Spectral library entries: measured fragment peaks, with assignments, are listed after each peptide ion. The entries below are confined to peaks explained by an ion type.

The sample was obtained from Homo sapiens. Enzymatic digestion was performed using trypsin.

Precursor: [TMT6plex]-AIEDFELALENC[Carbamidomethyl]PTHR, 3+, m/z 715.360
[102.0556,241] E immonium
[110.0719,49] H immonium
[120.0809,380] F immonium
[157.1337,55] internal LA-CO
[175.1189,245] y1
[185.1284,64] internal LA
[230.1705,39] cleaved tag
[243.1333,36] internal IE
[295.1489,25] y2-NH3
[301.2071,96] b1
[414.2919,102] b2
[510.2795,274] y4
[543.3344,109] b3
[658.3609,853] b4
[670.3087,109] y5
[784.3517,269] y6
[805.4295,355] b5
[906.4796,158] a6
[913.3900,285] y7
[934.4724,1000] b6
[1026.4729,169] y8
[1047.5602,166] b7
[1118.5944,100] b8
[1210.6106,35] y10
Probability correct: 0.99

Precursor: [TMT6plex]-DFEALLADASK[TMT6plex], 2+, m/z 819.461
[230.1704,973] cleaved tag
[345.1972,762] b1
[348.1564,38] internal FEA
[376.2770,268] y1
[463.3083,296] y2
[464.2733,178] a2
[492.2650,271] b2
[534.3448,850] y3
[593.3140,271] a3
[621.3083,843] b3
[649.3693,281] y4
[664.3464,131] a4
[692.3450,1000] b4
[720.4114,451] y5
[777.4362,200] a5
[805.4283,850] b5
[833.4949,356] y6
[918.5099,444] b6
[946.5750,161] y7
[1017.6171,225] y8
[1104.5757,409] b8
[1146.6459,37] y9
[1293.7233,104] y10
Probability correct: 0.99